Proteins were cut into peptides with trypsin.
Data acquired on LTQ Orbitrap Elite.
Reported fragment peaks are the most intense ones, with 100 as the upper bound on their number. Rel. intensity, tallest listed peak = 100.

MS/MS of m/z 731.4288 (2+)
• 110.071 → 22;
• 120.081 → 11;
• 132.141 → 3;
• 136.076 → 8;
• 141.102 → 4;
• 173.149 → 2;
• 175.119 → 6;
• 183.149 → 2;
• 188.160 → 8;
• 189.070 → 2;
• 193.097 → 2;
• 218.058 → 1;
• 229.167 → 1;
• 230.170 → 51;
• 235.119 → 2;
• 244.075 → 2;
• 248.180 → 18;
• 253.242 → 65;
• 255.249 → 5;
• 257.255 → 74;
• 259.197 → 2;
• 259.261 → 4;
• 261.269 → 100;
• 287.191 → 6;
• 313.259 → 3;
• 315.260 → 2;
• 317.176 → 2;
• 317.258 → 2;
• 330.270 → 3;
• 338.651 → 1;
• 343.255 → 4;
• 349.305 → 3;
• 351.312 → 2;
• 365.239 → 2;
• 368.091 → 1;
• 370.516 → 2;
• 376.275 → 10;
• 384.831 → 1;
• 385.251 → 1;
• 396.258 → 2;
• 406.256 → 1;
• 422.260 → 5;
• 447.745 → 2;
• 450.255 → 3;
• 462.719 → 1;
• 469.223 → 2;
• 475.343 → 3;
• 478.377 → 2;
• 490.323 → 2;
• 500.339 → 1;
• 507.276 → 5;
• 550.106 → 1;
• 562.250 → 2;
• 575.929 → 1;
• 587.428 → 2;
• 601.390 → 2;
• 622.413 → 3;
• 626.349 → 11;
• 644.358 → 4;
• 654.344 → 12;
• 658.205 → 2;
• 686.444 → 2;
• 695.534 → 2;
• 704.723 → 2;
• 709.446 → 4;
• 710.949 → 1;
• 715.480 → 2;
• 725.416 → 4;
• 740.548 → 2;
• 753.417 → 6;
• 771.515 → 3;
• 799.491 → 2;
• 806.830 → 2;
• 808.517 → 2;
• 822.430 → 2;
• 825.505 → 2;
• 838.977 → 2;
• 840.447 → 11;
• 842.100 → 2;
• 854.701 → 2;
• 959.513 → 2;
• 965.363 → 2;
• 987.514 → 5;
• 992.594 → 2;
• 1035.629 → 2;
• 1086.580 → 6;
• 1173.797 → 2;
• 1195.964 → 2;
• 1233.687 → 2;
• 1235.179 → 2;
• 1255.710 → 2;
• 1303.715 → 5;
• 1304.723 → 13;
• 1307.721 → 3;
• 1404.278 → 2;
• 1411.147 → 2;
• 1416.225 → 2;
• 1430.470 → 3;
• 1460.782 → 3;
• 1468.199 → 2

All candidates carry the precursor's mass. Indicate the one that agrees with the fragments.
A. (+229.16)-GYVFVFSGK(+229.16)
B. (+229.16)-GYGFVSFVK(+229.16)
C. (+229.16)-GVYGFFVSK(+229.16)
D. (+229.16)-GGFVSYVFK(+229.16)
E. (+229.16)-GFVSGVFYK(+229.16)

B fits best. Counting the matched b and y ions gives 4 for A, 13 for B, 5 for C, 5 for D and 3 for E.

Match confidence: secure
Peaks accounted for: [(230.170, "whole tag"), (654.344, "b4+"), (626.349, "a4+"), (120.081, "imm. F"), (840.447, "b6+"), (376.275, "y1+"), (136.076, "imm. Y"), (753.417, "b5+"), (1086.580, "b8+"), (287.191, "b1+"), (987.514, "b7+"), (422.260, "a2+"), (507.276, "b3+"), (725.416, "a5+"), (709.446, "y4+"), (450.255, "b2+"), (475.343, "y2+"), (622.413, "y3+"), (808.517, "y5+"), (822.430, "b6-H2O+"), (259.197, "a1+"), (959.513, "a7+")]